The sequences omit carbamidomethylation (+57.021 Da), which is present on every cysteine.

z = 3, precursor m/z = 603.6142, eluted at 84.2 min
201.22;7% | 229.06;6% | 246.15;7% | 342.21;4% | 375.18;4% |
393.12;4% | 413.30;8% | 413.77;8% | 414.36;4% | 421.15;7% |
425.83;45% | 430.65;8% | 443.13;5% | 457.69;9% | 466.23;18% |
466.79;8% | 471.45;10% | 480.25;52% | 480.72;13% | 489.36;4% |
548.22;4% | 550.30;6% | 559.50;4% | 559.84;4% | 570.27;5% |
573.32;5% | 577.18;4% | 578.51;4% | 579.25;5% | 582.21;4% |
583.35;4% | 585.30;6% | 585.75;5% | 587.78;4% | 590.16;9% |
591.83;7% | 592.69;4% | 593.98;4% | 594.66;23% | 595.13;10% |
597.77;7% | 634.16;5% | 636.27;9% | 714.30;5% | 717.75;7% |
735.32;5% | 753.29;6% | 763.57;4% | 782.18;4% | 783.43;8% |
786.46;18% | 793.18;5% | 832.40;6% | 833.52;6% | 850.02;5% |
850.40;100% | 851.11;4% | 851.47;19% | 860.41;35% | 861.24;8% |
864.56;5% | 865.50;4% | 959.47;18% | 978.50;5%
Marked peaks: 246.15 [b2], 375.18 [b3], 425.83 [y7^2], 430.65 [b7^2], 466.23 [y8-H2O^2], 471.45 [b8-H2O^2 or y4-H2O], 480.25 [b8^2], 489.36 [y4], 850.40 [y7], 860.41 [b7], 861.24 [b7 M+1], 959.47 [b8]
Proposed peptide: NMEWANNVPTYQVSR
Certainty: fairly high, 90%
Other contenders: none in contention
Molecular formula: C78H117N23O25S; Error: -5.7 ppm; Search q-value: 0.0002; Protein: Dihydrolipoamide acetyltransferase component of pyruvate dehydrogenase complex (AB1Y20_011740, A0AB34II98); Protein positions: 422-436; Taxon: Prymnesium parvum

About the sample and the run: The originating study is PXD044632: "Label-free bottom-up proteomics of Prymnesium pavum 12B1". organism=Prymnesium parvum. Sample details: strain: 12B1; material: lyophilized cell pellet; extract: tryptic peptides (urea/SDS lysate). Enzyme: trypsin. MS/MS on Orbitrap Fusion, fragmentation by CID. Fragment tolerance: 0.5 m/z.